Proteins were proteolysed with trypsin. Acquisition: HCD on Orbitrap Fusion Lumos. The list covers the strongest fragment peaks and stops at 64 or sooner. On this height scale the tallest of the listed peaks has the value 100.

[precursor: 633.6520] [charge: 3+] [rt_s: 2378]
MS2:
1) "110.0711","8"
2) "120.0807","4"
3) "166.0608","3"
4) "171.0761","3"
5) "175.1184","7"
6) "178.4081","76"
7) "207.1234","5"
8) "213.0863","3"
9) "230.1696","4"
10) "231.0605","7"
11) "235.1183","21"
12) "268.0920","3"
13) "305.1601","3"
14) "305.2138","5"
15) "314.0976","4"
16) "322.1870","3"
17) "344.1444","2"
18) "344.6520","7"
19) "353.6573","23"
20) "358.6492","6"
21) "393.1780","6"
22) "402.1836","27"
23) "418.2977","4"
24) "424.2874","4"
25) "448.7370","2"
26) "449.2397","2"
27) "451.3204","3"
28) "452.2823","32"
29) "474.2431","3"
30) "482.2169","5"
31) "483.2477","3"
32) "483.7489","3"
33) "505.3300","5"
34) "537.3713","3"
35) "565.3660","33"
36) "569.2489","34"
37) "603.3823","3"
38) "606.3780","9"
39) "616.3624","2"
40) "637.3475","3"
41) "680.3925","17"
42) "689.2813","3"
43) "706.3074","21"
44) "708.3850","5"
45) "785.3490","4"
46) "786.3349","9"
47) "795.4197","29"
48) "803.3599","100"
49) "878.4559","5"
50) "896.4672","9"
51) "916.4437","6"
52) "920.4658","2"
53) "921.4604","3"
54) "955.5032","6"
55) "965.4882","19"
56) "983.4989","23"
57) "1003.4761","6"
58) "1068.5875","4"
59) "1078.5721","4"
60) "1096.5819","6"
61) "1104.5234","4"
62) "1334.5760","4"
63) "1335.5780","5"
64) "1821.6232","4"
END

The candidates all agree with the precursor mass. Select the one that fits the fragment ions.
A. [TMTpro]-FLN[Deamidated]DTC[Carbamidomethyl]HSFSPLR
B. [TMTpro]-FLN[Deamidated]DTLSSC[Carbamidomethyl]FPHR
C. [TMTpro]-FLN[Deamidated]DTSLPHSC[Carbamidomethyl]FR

Option C. Matches (b and y ions) = 9 for A, 12 for B and 19 for C.

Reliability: confident
Ions assigned:
110.0711	Imm-H
120.0807	Imm-F
175.1184	y1
207.1234	int PH-CO
231.0605	int N[Deamidated]D
235.1183	int PH
305.1601	y2-NH3
305.2138	whole tag
322.1870	y2
344.1444	int LN[Deamidated]D
344.6520	y5-H2O^2+
353.6573	y5^2+
393.1780	y6-H2O^2+
402.1836	y6^2+
424.2874	a1
452.2823	b1
482.2169	y3
537.3713	a2
565.3660	b2
569.2489	y4
680.3925	b3
689.2813	y5-NH3
706.3074	y5
785.3490	y6-H2O
786.3349	y6-NH3
795.4197	b4
803.3599	y6
878.4559	b5-H2O
896.4672	b5
916.4437	y7
955.5032	a6
965.4882	b6-H2O
983.4989	b6
1003.4761	y8
1068.5875	a7
1078.5721	b7-H2O
1096.5819	b7
1104.5234	y9
1334.5760	y11
1335.5780	y11 isotope